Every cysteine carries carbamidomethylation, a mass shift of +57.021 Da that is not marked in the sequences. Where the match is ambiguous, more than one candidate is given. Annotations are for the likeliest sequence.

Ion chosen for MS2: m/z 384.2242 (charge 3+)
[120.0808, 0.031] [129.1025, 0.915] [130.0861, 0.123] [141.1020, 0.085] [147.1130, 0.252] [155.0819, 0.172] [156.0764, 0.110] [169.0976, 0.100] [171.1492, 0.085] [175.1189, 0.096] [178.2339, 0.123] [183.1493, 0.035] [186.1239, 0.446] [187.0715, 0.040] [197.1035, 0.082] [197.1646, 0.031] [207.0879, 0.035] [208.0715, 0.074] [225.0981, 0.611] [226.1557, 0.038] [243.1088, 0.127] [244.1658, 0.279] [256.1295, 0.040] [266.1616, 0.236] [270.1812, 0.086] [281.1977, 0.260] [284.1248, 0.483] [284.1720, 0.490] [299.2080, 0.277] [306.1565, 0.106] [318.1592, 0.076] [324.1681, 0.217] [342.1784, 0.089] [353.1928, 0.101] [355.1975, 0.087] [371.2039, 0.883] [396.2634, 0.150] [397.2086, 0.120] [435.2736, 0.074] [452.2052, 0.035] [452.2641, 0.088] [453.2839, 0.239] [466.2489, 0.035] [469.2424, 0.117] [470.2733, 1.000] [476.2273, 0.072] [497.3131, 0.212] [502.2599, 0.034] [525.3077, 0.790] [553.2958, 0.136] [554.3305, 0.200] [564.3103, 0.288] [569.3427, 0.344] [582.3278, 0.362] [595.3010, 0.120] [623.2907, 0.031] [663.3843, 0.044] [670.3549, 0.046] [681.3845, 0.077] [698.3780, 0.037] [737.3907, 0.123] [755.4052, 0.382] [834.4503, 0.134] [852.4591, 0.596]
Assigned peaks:
147.1130  y1 +K
284.1720  y2 +H
371.2039  y3 +S
470.2733  y4 +V
569.3427  y5 +V
698.3780  y6 +E
755.4052  y7 +G
852.4591  y8 +P
186.1239  b2 +GK
299.2080  b3 +L
396.2634  b4 +P
453.2839  b5 +G
582.3278  b6 +E
129.1025  y1-18
130.0861  y1-17
266.1616  y2-18
353.1928  y3-18
452.2641  y4-18
737.3907  y7-18
834.4503  y8-18
169.0976  b2-17
281.1977  b3-18
141.1020  b3-18^2
435.2736  b5-18
564.3103  b6-18
663.3843  b7-18
554.3305  a6
155.0819  internal-PG
187.0715  internal-GE
197.1035  internal-SH-28
207.0879  internal-SH-18
225.0981  internal-SH
284.1248  internal-PGE
306.1565  internal-VSH-18
324.1681  internal-VSH
397.2086  internal-LPGE
Ranked matches:
- GKLPGEVVSHK: almost certain
Modified residues: none
Elemental formula: C51H87N15O15
Mass error: +0.1 ppm
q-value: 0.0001
Protein: Adenine phosphoribosyltransferase (LOC113495849, A0A7E5VQS3)
Position in protein: 92-102
Measured neutral mass: 1149.651 Da
Residues the ladder does not order: G1-K2

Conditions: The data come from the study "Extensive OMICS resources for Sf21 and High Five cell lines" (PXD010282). The study covers Spodoptera frugiperda and Trichoplusia ni. Sample conditions: strain: High Five; material: cells; extract: tryptic peptides, high pH reversed-phase prefractionated; method: MaxQuant Andromeda peak list, HCD FTMS. Cleaved with trypsin. Charge deconvolution was applied to those fragments whose charge was readable.